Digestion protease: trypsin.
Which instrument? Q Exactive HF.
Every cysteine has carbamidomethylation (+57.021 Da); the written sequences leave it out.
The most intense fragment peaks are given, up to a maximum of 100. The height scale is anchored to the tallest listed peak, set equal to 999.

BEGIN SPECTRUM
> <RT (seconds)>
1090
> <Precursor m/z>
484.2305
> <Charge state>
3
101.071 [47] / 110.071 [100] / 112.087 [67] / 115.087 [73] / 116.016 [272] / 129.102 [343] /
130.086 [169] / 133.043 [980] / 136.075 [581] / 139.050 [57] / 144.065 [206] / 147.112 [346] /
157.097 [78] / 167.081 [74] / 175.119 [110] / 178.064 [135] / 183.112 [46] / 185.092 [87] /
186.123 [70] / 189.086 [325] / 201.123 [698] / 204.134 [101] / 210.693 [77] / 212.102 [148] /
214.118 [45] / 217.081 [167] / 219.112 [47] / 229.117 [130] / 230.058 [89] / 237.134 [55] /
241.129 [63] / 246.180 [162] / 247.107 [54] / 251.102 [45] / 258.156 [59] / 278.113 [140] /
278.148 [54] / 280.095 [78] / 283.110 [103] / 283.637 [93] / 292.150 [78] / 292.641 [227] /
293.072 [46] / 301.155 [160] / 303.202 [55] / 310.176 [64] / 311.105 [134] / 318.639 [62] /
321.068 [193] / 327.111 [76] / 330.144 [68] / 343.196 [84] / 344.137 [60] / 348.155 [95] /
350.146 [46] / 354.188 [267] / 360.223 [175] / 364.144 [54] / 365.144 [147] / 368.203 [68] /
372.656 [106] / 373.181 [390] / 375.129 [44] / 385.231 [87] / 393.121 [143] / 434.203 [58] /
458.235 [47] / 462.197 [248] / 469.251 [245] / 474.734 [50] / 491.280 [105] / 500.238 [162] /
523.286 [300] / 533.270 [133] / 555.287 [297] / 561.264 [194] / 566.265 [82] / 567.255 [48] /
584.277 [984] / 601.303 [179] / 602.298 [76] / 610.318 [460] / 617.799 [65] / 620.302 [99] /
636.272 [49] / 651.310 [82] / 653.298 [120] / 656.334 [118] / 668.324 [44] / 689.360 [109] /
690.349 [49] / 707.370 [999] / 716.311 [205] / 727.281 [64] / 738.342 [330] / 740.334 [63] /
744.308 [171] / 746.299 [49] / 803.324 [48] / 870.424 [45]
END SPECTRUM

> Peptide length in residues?
Residues: 12.

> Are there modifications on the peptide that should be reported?
Negative.

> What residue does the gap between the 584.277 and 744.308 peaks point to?
The peaks are 160.031 apart, matching cysteine (C) with carbamidomethylation with residue mass 160.031.

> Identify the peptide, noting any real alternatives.
DTRPNCPSYNVK (prob. 99%)

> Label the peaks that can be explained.
707.370 (y6); 584.277 (b5); 133.043 (C(cam) immonium); 136.075 (Y immonium); 610.318 (y5); 373.181 (b3); 147.112 (y1); 129.102 (y1-H2O); 189.086 (a2); 523.286 (y4); 354.188 (y6++); 462.197 (internal PSYN); 469.251 (internal TRPN); 292.641 (b5++); 716.311 (a6); 561.264 (internal PSYNV); 360.223 (y3); 744.308 (b6); 130.086 (y1-NH3); 217.081 (b2); 246.180 (y2); 212.102 (internal PN); 365.144 (internal SYN); 278.113 (internal YN); 689.360 (y6-H2O); 372.656 (b6++); 348.155 (internal PSY); 283.637 (b5-H2O++); 185.092 (internal PS); 343.196 (y3-NH3); 566.265 (b5-H2O); 157.097 (internal PS-CO); 167.081 (internal PS-H2O); 186.123 (internal NV-CO); 330.144 (internal PSY-H2O); 368.203 (internal RPN); 112.087 (R-NH3 immonium); 617.799 (y10++); 727.281 (b6-NH3); 258.156 (internal TR); 434.203 (y7++); 364.144 (b6-NH3++); 690.349 (y6-NH3); 567.255 (b5-NH3); 251.102 (internal SY); 214.118 (internal NV); 668.324 (y11++)

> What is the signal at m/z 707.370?
Assignment for m/z 707.370: y6, i.e. the last 6 residues (PSYNVK), charge 1+.

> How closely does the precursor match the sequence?
Calculated m/z: 484.2296; error: +1.8 ppm.

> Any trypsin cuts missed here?
There are none.

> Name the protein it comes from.
Hemicentin-1-like (LOC116296164, A0A6P8I5H0, Actinia tenebrosa), residues 141 to 152 (other genes whose proteins hold it: 1).